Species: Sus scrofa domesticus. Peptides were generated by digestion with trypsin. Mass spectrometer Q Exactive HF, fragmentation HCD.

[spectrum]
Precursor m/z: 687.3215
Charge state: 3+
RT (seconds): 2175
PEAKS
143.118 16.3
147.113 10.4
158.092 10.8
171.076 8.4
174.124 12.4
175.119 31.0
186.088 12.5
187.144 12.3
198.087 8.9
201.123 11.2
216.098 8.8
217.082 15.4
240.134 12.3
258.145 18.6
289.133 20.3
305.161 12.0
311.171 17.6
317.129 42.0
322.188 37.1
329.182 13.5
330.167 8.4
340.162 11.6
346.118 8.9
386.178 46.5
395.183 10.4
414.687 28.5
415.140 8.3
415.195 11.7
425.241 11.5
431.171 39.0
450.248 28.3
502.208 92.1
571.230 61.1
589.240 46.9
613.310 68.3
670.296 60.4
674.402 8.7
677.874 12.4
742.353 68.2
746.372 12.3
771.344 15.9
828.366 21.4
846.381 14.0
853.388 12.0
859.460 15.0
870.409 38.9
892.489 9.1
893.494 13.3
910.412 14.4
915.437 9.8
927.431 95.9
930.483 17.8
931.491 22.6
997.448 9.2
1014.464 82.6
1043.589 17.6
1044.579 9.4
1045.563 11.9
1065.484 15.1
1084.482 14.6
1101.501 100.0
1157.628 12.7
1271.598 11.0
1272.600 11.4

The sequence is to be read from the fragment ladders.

Given a precursor m/z of 687.3215 and a charge of 3+, the neutral mass equals 2058.943 Da.

y series, C-terminal end first, starting from the mass of water plus a proton (19.018):
y1 175.119: +156.101 = R
y2 322.188: +147.069 = F
y3 450.248: +128.060 = Q
y4 613.310: +163.062 = Y
y5 742.353: +129.043 = E
y6 870.409: +128.056 = Q
y7 927.431: +57.022 = G
y8 1014.464: +87.033 = S
y9 1101.501: +87.037 = S
y11 1271.598: +170.097 = maybe A + V, or G + L/I; order not shown
Delta (MH+ - last y): 788.35 = a gap (residues unknown)

Series: b; read from: N-terminus; start: a proton (1.007):
b2 317.129: +316.122 = maybe C(+57.02) + R; order not shown
b3 431.171: +114.042 = N
b4 502.208: +71.037 = A
b5 589.240: +87.032 = S
b(n) 846.381: +257.141 = maybe E + K, or R + T; order not shown

Between the cleavages of b 589.240 and y 1271.598, by the precursor mass: 200.12 = maybe L/I + S, or T + V; order not shown
Between the cleavages of b 846.381 and y 1271.598, by the precursor mass: 57.02 = G
Between the cleavages of b 846.381 and y 1101.501, by the precursor mass: 113.08 = L/I

These singly charged ions give only part of the sequence: {316.122}NAS{200.12}GLSSGQEYQFR. Read L as L or I.

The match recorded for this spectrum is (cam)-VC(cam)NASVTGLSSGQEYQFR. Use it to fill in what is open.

316.122 = (cam)-VC(cam) (calculated 316.121)
200.12 = VT (calculated 200.116)
Its calculated mass is 2058.943 Da, and the precursor gives 2058.943.

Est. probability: 90%
Peaks accounted for: 158.09 [y1-NH3], 175.12 [y1], 186.09 [internal-NA], 201.12 [internal-VT], 240.13 [internal-ASV-H2O], 258.15 [internal-ASV], 289.13 [a2], 305.16 [y2-NH3], 317.13 [b2], 322.19 [y2], 346.12 [internal-C(cam)NA], 431.17 [b3], 450.25 [y3], 502.21 [b4], 571.23 [b5-H2O], 589.24 [b5], 613.31 [y4], 670.30 [b6-H2O], 742.35 [y5], 771.34 [b7-H2O], 828.37 [b8-H2O], 846.38 [b8], 853.39 [y6-NH3], 870.41 [y6], 910.41 [y7-NH3], 927.43 [y7], 997.45 [y8-NH3], 1014.46 [y8], 1084.48 [y9-NH3], 1101.50 [y9], 1271.60 [y11], 1272.60 [y11 isotope]